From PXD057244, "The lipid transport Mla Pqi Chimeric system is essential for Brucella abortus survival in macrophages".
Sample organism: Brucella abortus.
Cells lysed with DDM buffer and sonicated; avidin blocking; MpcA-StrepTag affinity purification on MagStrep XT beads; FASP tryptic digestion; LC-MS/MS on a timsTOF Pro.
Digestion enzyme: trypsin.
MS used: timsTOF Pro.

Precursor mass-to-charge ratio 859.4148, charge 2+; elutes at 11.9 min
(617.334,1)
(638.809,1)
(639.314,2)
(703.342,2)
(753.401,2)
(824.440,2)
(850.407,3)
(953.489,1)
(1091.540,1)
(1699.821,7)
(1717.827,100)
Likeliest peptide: EALQGEHEAHAEAVAR (confidence 0.90)
Elemental formula: C71H112N24O26
Calculated mass: 1716.8180 Da
Intensity explained: 89%
Bond coverage: 4 of 15
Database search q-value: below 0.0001
Protein match: 3,4-dihydroxy-2-butanone 4-phosphate synthase (ribB, Q2YMF7)
Protein positions: 308-323
Species: Brucella abortus
Observed mass: 1716.815 Da
Order not fixed by the main ion series: E1-Q4, G5-H7, H10-R16
Marked peaks:
y_7+: 753.401
y_8+: 824.440
y_9+: 953.489
y_12++: 638.809
parent-H2O++: 850.407
parent+: 1717.827